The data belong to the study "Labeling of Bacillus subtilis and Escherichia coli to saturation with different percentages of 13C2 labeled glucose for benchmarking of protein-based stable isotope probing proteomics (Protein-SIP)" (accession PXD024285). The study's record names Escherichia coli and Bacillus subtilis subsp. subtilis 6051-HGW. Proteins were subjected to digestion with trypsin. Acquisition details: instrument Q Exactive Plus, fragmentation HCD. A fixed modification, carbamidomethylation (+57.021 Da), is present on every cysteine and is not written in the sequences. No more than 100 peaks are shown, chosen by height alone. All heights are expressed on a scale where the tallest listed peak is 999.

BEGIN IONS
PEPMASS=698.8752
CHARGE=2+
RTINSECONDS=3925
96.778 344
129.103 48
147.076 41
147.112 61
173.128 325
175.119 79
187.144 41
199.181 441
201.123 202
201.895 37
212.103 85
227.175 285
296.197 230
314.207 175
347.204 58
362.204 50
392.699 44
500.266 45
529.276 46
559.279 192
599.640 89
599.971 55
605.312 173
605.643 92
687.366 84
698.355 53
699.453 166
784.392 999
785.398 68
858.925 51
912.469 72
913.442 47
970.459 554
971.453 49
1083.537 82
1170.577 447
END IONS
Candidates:
* LISIGEPQPDATR - confident
Chemical formula: C60H101N17O21; Explained intensity: 72%; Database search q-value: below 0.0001; Protein: Pyruvate carboxylase (pyc, Q9KWU4); Location: 1030-1042; Measured neutral mass: 1395.736 Da
Labelled peaks:
784.392	y7+
970.459	y9+
1170.577	y11+
199.181	a2+
173.128	IS-CO internal
227.175	b2+
296.197	b3-H2O+
201.123	IS internal
559.279	y5+
314.207	b3+
1083.537	y10+
175.119	y1+
785.398	y7+ iso1
347.204	y3+
913.442	y8+
392.699	y7++